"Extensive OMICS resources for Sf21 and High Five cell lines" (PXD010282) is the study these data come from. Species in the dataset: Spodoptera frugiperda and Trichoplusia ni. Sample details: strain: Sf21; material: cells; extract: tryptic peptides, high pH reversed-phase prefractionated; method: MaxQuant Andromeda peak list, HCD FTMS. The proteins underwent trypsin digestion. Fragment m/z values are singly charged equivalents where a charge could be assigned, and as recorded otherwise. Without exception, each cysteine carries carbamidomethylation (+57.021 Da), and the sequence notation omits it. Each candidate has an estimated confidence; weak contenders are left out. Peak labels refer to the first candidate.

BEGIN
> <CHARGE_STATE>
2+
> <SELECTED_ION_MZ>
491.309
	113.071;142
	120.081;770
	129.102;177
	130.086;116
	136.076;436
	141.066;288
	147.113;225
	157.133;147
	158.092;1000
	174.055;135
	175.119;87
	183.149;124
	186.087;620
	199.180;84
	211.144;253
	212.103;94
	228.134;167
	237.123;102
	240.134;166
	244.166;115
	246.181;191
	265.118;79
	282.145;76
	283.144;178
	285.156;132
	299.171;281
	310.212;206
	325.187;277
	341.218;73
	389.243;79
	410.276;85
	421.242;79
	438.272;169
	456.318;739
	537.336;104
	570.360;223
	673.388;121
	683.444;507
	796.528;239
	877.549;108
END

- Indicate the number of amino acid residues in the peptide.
  9 residues.

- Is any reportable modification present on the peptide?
  No, none to report.

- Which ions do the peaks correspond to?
  147.113	y1 +K
246.181	y2 +V
456.318	y4 +PL
570.360	y5 +N
683.444	y6 +L
796.528	y7 +I
186.087	b2 +NA
299.171	b3 +I
129.102	y1-H2O
130.086	y1-NH3
282.145	b3-NH3
158.092	a2
183.149	int(PL-CO)
211.144	int(PL)
212.103	int(NP)
228.134	int(LN)
310.212	int(PLV)
325.187	int(LNP)
341.218	int(ILN)
438.272	int(ILNP)

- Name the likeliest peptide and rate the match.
    NAILNPLVK, confident

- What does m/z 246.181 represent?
  The ion at m/z 246.181 is y2, corresponding to the last 2 residues (VK), charge 1+.

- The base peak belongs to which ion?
  You are looking at a2 at m/z 158.092, which corresponds to the first 2 residues (NA), charge 1+, minus CO.

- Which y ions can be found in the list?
  y1, y2, y4, y5, y6 and y7.